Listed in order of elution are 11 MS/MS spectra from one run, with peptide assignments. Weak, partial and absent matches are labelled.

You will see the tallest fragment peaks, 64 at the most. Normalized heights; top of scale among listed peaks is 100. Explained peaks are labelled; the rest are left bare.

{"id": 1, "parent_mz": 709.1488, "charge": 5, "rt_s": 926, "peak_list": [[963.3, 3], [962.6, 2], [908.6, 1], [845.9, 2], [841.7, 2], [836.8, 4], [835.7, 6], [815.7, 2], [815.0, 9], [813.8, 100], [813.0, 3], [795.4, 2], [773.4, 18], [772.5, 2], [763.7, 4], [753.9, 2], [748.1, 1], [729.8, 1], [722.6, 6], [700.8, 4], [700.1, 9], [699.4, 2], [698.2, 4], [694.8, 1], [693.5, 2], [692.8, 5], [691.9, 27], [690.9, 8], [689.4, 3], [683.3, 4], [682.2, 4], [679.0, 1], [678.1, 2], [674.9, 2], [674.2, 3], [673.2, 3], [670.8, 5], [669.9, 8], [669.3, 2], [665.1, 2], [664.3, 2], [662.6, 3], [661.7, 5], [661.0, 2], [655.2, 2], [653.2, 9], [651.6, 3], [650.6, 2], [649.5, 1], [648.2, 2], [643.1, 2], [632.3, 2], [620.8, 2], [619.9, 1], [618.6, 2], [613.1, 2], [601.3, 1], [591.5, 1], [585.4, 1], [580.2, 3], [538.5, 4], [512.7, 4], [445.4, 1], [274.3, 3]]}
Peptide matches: unassigned

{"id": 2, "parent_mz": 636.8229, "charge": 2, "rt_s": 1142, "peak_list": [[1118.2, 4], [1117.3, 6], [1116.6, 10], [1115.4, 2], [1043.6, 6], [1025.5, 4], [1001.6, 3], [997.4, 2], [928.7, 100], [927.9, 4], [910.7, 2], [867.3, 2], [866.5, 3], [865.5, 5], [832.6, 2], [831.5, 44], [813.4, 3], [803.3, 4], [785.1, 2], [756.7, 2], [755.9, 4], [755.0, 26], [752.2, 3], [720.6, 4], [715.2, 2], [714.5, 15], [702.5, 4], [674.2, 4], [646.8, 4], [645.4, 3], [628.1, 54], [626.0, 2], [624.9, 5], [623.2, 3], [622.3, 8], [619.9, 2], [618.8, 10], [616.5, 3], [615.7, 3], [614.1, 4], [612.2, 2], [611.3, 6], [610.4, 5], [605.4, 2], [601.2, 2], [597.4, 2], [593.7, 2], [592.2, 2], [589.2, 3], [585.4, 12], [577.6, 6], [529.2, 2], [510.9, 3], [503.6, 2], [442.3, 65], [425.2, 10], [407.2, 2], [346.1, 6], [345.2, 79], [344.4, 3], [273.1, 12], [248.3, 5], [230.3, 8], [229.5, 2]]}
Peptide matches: no peptide assigned

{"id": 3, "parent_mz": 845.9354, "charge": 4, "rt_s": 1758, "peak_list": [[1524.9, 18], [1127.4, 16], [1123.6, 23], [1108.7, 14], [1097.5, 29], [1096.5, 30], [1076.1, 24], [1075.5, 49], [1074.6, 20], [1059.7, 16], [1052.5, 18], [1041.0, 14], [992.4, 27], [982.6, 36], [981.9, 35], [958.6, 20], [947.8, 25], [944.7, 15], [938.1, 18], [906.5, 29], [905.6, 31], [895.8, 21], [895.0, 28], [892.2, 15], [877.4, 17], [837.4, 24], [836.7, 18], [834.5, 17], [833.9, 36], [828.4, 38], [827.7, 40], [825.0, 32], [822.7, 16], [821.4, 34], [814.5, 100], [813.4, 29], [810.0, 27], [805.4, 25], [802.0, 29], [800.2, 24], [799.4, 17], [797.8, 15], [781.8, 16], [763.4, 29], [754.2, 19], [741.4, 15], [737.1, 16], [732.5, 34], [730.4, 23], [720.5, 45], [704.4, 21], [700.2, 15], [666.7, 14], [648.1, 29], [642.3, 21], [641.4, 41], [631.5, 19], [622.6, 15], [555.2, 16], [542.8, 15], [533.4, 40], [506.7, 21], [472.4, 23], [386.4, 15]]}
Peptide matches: no peptide assigned

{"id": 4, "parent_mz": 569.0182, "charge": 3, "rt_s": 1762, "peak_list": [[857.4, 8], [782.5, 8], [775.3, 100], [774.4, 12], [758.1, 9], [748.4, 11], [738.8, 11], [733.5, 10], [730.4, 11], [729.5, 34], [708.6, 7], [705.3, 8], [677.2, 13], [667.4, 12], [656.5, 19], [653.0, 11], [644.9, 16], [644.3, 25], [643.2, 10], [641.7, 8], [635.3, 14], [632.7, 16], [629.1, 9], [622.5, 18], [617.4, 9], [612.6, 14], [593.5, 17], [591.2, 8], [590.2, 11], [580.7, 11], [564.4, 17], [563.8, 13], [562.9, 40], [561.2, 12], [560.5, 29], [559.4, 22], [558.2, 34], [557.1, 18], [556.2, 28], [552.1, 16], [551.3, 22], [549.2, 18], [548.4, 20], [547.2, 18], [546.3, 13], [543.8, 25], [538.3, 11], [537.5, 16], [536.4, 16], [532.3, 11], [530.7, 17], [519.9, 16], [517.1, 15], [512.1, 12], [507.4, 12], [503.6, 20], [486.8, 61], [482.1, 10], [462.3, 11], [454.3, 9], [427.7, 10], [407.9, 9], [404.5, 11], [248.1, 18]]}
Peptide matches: none found

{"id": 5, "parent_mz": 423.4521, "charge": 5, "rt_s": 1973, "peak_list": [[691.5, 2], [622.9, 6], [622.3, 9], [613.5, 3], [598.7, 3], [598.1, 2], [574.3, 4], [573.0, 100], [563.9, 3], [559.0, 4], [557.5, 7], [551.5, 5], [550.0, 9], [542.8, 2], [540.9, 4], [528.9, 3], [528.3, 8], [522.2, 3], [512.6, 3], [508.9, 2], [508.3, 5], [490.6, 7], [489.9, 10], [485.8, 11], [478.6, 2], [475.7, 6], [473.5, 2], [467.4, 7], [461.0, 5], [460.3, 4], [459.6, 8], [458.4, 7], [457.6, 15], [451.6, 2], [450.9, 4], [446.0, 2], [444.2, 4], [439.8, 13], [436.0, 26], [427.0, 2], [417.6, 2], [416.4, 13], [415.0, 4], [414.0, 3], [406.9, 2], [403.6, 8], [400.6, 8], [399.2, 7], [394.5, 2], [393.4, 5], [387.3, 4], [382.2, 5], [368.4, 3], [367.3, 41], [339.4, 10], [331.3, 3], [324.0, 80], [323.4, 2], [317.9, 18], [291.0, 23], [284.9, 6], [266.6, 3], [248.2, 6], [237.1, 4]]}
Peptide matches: no reliable match

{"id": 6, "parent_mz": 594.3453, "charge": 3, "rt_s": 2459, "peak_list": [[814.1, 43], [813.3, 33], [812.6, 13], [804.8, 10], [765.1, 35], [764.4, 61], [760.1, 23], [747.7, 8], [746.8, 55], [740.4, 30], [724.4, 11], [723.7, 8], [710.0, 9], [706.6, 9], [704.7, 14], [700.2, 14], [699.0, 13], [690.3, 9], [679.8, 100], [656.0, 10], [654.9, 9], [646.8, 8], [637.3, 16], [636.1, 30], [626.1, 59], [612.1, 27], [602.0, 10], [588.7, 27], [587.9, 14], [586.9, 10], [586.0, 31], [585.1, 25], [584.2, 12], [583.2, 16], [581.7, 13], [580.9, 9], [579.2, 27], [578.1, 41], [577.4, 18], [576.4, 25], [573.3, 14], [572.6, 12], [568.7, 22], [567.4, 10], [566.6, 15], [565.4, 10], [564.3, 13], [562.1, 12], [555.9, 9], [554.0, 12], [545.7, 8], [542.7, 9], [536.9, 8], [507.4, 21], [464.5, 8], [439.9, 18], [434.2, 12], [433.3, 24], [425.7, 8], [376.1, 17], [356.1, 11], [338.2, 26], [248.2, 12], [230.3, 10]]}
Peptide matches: unidentified

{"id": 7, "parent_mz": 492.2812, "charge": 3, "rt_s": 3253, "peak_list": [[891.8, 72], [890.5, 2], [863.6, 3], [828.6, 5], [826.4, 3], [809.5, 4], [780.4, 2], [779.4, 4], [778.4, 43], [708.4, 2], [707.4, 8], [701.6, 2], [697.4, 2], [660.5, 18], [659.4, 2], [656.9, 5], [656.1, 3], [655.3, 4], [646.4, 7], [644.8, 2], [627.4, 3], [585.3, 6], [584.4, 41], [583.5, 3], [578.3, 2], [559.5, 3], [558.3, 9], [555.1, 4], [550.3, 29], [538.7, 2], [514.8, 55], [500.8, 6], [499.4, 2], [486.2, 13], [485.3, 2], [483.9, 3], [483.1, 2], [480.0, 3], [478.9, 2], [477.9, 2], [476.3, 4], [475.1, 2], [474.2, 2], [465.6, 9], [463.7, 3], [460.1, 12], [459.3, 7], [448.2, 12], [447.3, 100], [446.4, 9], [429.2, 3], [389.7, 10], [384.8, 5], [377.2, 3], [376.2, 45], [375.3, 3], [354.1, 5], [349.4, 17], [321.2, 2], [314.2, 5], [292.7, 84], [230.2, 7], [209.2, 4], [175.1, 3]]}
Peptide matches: no reliable match

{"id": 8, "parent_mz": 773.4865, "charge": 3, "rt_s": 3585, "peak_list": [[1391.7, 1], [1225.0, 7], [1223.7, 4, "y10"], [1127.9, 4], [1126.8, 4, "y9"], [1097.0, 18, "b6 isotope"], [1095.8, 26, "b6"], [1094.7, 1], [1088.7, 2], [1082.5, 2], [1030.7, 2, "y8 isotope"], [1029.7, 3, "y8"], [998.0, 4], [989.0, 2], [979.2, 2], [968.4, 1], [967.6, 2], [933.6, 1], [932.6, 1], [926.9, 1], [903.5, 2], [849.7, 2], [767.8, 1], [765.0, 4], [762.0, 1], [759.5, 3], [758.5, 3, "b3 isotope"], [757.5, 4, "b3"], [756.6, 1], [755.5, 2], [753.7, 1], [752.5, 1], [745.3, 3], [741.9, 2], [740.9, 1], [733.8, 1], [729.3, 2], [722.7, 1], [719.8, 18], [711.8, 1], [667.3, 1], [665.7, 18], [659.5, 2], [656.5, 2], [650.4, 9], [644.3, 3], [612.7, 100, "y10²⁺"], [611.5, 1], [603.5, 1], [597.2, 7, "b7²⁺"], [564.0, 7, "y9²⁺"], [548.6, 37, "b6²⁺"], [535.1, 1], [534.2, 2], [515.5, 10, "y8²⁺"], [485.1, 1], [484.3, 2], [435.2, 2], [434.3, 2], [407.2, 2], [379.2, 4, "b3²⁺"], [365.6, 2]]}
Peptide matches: {"(tmt)-K(tmt)AVPLQPPPPLTSASK(tmt)": "98%"}
Modifications: a TMT 6/10/11-plex tag on the N-terminus, a TMT 6/10/11-plex tag on K1 and a TMT 6/10/11-plex tag on K16

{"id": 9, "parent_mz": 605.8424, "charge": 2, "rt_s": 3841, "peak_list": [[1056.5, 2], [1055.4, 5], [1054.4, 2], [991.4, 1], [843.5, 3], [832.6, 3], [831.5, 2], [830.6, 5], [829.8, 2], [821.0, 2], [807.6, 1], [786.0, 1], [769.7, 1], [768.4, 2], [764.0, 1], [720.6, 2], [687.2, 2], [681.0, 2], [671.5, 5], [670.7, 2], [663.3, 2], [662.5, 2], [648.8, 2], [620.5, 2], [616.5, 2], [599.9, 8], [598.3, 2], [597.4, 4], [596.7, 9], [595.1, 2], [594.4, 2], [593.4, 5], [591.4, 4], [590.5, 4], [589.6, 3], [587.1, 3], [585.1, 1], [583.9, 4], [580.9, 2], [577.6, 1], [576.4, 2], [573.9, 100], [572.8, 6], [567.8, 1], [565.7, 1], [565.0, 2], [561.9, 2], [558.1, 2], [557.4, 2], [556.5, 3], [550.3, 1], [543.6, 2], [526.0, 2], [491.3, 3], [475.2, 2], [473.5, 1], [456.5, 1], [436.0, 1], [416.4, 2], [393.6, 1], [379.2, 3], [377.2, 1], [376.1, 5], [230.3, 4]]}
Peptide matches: unknown

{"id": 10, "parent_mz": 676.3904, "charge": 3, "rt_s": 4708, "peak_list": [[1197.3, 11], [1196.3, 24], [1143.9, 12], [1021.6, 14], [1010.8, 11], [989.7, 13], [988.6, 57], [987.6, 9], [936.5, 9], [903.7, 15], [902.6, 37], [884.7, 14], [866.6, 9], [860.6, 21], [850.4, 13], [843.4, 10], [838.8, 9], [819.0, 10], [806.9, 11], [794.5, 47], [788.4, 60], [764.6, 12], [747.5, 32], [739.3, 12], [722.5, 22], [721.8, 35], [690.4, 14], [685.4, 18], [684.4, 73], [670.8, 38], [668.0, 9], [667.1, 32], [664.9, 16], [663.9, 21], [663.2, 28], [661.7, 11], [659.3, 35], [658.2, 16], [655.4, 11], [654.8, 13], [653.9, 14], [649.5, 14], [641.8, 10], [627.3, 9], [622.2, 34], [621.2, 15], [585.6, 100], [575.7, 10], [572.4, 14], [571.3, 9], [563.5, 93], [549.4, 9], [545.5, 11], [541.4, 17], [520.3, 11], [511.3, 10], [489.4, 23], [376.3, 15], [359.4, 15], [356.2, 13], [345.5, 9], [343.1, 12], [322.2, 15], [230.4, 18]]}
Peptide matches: none found

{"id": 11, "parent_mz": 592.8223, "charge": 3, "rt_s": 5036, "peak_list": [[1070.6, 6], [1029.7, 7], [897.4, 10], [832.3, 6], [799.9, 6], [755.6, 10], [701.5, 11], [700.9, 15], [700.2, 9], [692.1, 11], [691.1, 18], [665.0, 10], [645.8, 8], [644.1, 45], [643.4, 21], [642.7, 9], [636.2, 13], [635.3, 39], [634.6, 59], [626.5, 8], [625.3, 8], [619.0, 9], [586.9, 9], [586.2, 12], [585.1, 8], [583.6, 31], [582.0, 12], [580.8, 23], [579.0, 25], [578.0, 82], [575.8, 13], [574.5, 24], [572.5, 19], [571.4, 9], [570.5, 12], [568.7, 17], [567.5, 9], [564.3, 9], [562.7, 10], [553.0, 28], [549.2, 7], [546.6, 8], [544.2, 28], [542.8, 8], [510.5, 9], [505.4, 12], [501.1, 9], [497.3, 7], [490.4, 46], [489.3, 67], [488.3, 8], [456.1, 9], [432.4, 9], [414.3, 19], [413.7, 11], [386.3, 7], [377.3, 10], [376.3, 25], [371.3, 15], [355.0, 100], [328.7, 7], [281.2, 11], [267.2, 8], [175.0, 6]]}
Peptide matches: none found

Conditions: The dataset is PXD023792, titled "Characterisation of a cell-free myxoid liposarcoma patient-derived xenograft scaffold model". Sample organism: Homo sapiens. Experimental condition: material: decellularised tumour scaffold; clinical group: myxoid liposarcoma. Enzyme used for proteolysis: trypsin. Instrument and fragmentation method: Orbitrap Fusion, CID. Low-resolution MS/MS; allow 0.5 m/z on fragment masses.